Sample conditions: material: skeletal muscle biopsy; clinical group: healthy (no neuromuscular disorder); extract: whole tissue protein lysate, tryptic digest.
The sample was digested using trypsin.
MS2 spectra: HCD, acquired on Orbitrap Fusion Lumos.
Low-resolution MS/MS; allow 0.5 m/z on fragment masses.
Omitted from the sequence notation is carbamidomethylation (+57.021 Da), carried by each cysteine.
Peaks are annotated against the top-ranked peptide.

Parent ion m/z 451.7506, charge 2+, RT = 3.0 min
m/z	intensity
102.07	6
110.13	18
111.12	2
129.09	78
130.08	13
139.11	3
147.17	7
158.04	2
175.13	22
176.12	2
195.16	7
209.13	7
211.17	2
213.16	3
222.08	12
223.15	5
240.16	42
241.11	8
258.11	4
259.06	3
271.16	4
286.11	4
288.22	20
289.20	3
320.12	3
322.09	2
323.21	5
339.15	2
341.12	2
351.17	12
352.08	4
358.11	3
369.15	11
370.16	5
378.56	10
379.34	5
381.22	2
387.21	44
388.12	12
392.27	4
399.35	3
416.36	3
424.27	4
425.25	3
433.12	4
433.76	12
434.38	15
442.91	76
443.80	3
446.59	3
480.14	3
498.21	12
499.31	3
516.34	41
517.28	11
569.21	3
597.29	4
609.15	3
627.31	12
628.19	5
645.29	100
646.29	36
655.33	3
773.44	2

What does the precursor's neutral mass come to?
With 1.00728 as the proton mass, (m/z − 1.00728) × 2 = 901.487 Da.

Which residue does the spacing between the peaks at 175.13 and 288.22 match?
The match is leucine or isoleucine (L/I): gap 113.09, residue mass 113.08.

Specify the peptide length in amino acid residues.
It contains 7 residues.

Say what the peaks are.
175.13 [y(1)] | 288.22 [y(2)] | 516.34 [y(4)] | 645.29 [y(5)] | 323.21 [y(5) 2+] | 773.44 [y(6)] | 258.11 [b(2)] | 271.16 [y(2)-NH3] | 627.31 [y(5)-H2O] | 240.16 [b(2)-H2O] | 369.15 [b(3)-H2O] | 498.21 [b(4)-H2O] | 597.29 [b(5)-H2O] | 102.07 [a(1)] | 387.21 [b(3) or y(3)] | 442.91 [precursor-H2O 2+] | 517.28 [y(4) 13C] | 628.19 [y(5)-H2O 13C] | 646.29 [y(5) 13C]

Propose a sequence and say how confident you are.
EKEEVIR
Confidence: 99%

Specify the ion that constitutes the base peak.
Ion y(5) is the peak at m/z 645.29: the last 5 residues (EEVIR), charge 1+.

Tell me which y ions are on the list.
y1, y2, y4, y5 and y6.

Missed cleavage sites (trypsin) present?
The number of missed sites is 1: after K2.